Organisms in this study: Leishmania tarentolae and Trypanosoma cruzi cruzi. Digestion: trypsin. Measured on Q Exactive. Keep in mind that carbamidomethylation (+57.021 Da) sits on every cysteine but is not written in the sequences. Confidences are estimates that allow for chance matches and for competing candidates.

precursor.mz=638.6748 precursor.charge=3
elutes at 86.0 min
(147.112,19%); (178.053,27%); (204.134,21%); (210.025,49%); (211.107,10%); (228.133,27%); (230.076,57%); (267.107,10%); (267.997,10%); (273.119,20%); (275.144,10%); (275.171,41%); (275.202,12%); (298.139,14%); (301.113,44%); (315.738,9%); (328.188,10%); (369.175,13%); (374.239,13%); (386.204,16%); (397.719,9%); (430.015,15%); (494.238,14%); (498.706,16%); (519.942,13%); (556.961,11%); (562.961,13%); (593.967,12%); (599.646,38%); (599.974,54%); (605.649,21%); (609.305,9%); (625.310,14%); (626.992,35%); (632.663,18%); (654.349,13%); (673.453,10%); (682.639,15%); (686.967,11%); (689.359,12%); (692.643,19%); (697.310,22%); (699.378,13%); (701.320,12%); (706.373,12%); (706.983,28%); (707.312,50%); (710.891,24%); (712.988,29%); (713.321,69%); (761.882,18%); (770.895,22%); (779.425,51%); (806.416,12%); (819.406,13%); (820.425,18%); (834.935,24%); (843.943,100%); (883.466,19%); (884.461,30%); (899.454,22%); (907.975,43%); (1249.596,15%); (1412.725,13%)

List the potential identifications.
1. VQEHIERELDKYVAGK, 99%

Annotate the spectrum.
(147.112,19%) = y1+; (178.053,27%) = n/a; (204.134,21%) = y2+; (210.025,49%) = n/a; (211.107,10%) = b2-NH3+; (228.133,27%) = b2+; (230.076,57%) = n/a; (267.107,10%) = n/a; (267.997,10%) = n/a; (273.119,20%) = n/a; (275.144,10%) = n/a; (275.171,41%) = y3+; (275.202,12%) = n/a; (298.139,14%) = n/a; (301.113,44%) = n/a; (315.738,9%) = n/a; (328.188,10%) = n/a; (369.175,13%) = n/a; (374.239,13%) = y4+; (386.204,16%) = n/a; (397.719,9%) = n/a; (430.015,15%) = n/a; (494.238,14%) = b4+; (498.706,16%) = n/a; (519.942,13%) = n/a; (556.961,11%) = n/a; (562.961,13%) = y14+++; (593.967,12%) = n/a; (599.646,38%) = n/a; (599.974,54%) = n/a; (605.649,21%) = y15+++; (609.305,9%) = n/a; (625.310,14%) = b10++; (626.992,35%) = n/a; (632.663,18%) = p-H2O+++; (654.349,13%) = y11++; (673.453,10%) = n/a; (682.639,15%) = n/a; (686.967,11%) = n/a; (689.359,12%) = b11++; (692.643,19%) = n/a; (697.310,22%) = n/a; (699.378,13%) = n/a; (701.320,12%) = n/a; (706.373,12%) = n/a; (706.983,28%) = n/a; (707.312,50%) = n/a; (710.891,24%) = y12++; (712.988,29%) = n/a; (713.321,69%) = n/a; (761.882,18%) = b12-H2O++; (770.895,22%) = b12++; (779.425,51%) = y13++; (806.416,12%) = n/a; (819.406,13%) = n/a; (820.425,18%) = b13++; (834.935,24%) = y14-H2O++; (843.943,100%) = y14++; (883.466,19%) = n/a; (884.461,30%) = b15++; (899.454,22%) = y15-NH3++; (907.975,43%) = y15++; (1249.596,15%) = n/a; (1412.725,13%) = n/a